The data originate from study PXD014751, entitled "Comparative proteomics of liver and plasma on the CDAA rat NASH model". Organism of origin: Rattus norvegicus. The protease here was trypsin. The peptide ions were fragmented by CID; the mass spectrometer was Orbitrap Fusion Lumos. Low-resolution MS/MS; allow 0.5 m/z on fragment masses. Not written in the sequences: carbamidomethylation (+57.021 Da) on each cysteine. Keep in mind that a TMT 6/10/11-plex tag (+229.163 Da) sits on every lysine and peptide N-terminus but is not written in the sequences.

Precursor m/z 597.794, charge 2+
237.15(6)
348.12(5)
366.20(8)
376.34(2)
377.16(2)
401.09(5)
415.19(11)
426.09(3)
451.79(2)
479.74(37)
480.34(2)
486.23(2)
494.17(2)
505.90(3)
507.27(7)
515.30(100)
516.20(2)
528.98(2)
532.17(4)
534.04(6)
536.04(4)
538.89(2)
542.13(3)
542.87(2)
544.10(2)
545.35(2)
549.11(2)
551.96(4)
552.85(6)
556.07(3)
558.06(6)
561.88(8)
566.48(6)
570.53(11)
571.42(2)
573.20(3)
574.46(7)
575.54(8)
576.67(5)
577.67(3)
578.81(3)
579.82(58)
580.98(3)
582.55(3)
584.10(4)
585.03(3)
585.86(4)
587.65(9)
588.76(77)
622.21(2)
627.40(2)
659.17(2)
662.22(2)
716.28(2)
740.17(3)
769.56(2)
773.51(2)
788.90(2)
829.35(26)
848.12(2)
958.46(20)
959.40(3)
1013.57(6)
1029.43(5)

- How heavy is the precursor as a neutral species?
  By the relation M = (m/z − 1.00728) × 2, M is 1193.573 Da.

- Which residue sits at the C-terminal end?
  The residue is phenylalanine (F).

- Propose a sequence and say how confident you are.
  DGQEGIEAF
How sure: almost certain, 98%
Close rivals: none

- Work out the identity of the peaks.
  - y2, 237.15
- y3, 366.20
- b5, 716.28
- b6, 829.35
- b7, 958.46
- b8, 1029.43
- y3-H2O, 348.12
- prec-H2O²⁺, 588.76
- b7 M+1, 959.40